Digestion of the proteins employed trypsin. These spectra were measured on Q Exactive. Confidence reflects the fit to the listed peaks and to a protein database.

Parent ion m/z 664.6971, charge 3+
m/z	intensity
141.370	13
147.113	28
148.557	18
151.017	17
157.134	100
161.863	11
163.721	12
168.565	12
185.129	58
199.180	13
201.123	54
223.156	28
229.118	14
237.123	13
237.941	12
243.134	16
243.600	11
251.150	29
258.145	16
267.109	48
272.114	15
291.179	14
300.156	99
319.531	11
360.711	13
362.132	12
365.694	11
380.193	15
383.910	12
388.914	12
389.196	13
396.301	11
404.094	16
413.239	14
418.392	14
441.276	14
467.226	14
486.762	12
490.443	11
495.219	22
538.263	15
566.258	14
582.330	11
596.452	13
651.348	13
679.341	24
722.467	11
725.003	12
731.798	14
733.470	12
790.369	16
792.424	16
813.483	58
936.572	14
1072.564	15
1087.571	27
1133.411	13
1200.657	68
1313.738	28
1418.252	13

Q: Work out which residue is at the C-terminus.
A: That is lysine (K).

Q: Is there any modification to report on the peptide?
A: No, none to report.

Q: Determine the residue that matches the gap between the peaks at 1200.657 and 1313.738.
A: The spacing of 113.081 matches leucine or isoleucine (L/I), whose residue mass is 113.084.

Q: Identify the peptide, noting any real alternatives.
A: IADLEHILALLRDENEK (0.99)

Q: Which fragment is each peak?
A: {"y1": 147.113, "a2": 157.134, "b2": 185.129, "y2-H2O": 258.145, "b3": 300.156, "internal-LEH": 380.193, "b4": 413.239, "internal-DLEH": 495.219, "a6": 651.348, "b6": 679.341, "y6": 790.369, "b7": 792.424, "y9": 1087.571, "y10": 1200.657, "y11": 1313.738}